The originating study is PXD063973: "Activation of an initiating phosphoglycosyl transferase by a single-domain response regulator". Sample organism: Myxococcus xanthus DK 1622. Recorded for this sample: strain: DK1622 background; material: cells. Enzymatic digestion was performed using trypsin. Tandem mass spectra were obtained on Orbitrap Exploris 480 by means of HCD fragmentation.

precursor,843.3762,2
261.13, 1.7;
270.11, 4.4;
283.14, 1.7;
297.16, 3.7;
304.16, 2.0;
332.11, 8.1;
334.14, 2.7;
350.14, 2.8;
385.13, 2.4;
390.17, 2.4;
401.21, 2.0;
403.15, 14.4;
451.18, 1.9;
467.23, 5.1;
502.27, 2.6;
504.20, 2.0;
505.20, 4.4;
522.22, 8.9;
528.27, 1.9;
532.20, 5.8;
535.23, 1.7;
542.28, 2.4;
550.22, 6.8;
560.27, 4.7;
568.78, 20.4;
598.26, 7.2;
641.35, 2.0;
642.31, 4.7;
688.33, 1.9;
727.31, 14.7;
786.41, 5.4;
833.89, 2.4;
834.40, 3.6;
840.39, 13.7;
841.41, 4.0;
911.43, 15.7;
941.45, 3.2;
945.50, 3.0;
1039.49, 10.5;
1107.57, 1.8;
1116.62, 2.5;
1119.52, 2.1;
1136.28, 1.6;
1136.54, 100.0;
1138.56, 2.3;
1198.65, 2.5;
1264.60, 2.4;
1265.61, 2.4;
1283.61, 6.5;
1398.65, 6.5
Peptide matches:
  ASEDFPQAIEMYER, secure, 99%
Modifications: none | Formula: C73H108N18O26S | Theoretical neutral mass: 1684.7403 Da | Mass error: -1.4 ppm | Intensity explained: 81% | Protein's organism: Myxococcus xanthus | Order taken from the database: A1-E3, E13-R14
Fragment matches: 270.11 is b3-H2O+; 297.16 is int(PQA); 304.16 is y2+; 332.11 is int(SED); 385.13 is b4-H2O+; 403.15 is b4+; 467.23 is y3+; 522.22 is a5+; 532.20 is b5-H2O+; 550.22 is b5+; 560.27 is y9-NH3++; 568.78 is y9++; 598.26 is y4+; 642.31 is y10++; 727.31 is y5+; 840.39 is y6+; 911.43 is y7+; 941.45 is b9-H2O+; 1039.49 is y8+; 1119.52 is y9-NH3+; 1136.54 is y9+; 1265.61 is y10-H2O+; 1283.61 is y10+; 1398.65 is y11+